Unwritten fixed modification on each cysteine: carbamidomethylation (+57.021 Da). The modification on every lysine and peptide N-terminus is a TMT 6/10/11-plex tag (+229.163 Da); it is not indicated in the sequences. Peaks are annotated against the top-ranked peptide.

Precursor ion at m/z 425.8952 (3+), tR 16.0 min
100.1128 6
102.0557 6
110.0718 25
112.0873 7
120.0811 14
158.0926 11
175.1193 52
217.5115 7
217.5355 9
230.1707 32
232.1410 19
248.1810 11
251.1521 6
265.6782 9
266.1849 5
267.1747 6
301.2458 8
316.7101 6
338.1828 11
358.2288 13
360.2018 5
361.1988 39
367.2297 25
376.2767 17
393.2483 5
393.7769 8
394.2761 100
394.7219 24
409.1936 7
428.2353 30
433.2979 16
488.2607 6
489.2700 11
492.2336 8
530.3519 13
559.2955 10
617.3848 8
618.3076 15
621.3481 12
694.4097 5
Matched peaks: y1 at 175.1193 | y3 at 360.2018 | y4 at 488.2607 | y5 at 559.2955 | b1 at 358.2288 | b2 at 489.2700 | b3 at 618.3076 | y1-NH3 at 158.0926 | Imm-E at 102.0557 | Imm-R-NH3 at 112.0873 | cleaved tag at 230.1707
Candidate: QMEVAQANR (confident, 99%)
Chemical formula: C49[13C]4H91N16[15N]O17S; Theoretical neutral mass: 1274.6604 Da; Error: +2.6 ppm; Cleavages seen: 7 of 8; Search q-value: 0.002; Measured neutral mass: 1274.664 Da; Residues the ladder does not order: A7-N8

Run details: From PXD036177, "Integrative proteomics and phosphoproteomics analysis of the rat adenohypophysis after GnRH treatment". The biological source of the sample is Rattus norvegicus. The sample: material: adenohypophysis; multiplexed conditions: negative control and GnRH (gonadorelin) treated. The protease used was trypsin. Acquisition: HCD on Q Exactive HF.